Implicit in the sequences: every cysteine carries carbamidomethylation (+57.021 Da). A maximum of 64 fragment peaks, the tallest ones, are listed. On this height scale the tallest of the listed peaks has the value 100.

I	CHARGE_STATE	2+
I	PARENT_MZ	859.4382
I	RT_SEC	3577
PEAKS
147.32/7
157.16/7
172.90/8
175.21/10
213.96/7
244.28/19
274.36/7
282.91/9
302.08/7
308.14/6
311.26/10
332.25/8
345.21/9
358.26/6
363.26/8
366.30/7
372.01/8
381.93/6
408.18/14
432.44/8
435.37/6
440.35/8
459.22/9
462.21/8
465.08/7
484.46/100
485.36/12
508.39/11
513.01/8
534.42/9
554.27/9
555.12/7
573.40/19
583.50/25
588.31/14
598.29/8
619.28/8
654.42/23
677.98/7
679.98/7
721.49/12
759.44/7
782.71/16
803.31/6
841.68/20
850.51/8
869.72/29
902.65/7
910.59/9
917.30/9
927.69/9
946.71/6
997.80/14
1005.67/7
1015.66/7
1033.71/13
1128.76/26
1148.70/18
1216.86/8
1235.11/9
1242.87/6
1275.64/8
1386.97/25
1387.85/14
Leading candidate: ALM(+15.99)GSNMQSQAVPLVR - 99%
PTMs: oxidation on M3
Molecular formula: C71H124N22O23S2
Calculated mass: 1716.8651 Da
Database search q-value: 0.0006
Species: Deinococcus radiodurans
Fragment ions: 175.21 (y1); 274.36 (y2); 332.25 (b3); 435.37 (y8^2); 484.46 (y4); 485.36 (y4 13C); 573.40 (b6-17); 583.50 (y5); 654.42 (y6); 721.49 (b7); 782.71 (y7); 850.51 (prec-18^2); 869.72 (y8); 997.80 (y9); 1128.76 (y10); 1216.86 (b12-18); 1242.87 (y11); 1386.97 (y13); 1387.85 (y13 13C)

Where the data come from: Protein digestion was performed with trypsin. Which fragmentation method? HCD. Fragment m/z values are accurate only to about 0.5.